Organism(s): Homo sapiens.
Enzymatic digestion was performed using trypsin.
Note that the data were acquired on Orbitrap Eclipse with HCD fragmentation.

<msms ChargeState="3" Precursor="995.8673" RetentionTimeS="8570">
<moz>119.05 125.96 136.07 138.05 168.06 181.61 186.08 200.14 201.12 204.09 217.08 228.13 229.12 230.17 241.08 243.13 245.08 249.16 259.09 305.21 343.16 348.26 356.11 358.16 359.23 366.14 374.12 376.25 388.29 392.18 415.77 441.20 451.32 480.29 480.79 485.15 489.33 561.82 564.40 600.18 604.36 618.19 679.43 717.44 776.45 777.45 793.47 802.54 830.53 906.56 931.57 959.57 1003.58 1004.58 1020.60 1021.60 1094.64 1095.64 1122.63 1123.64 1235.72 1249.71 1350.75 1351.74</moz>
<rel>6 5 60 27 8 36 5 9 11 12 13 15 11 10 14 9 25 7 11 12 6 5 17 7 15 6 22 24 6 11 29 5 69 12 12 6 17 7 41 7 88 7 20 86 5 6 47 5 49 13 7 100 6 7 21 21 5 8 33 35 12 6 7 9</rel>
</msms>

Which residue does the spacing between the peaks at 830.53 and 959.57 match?
Delta = 129.04; match: glutamate (E) (residue mass 129.04).

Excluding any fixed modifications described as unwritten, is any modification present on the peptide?
Yes, list a TMTpro tag on the N-terminus and a TMTpro tag on K20.

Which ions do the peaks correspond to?
136.07 Y immonium; 200.14 internal IN-28; 201.12 internal LD-28; 217.08 internal DE-28; 228.13 internal IN; 229.12 internal LD; 241.08 internal EE-18; 243.13 internal LE; 245.08 internal DE; 259.09 internal EE; 305.21 whole tag; 343.16 internal DIN; 348.26 a1; 356.11 internal DEE-18; 358.16 internal IDE; 374.12 internal DEE; 376.25 b1; 392.18 internal YID; 451.32 y1; 489.33 b2; 564.40 y2; 604.36 b3; 679.43 y3; 717.44 b4; 776.45 y4-17; 793.47 y4; 802.54 a5; 830.53 b5; 906.56 y5; 931.57 a6; 959.57 b6; 1003.58 y6-17; 1004.58 y6-17 isotope; 1020.60 y6; 1021.60 y6 isotope; 1094.64 a7; 1122.63 b7; 1123.64 b7 isotope; 1235.72 b8; 1350.75 b9; 1351.74 b9 isotope

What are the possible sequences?
[TMTpro]-ALDLLEYIDEEEDININDLK[TMTpro] (prob. 0.99)

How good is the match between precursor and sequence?
Using the theoretical m/z of 995.8648, one obtains an error of +2.5 ppm.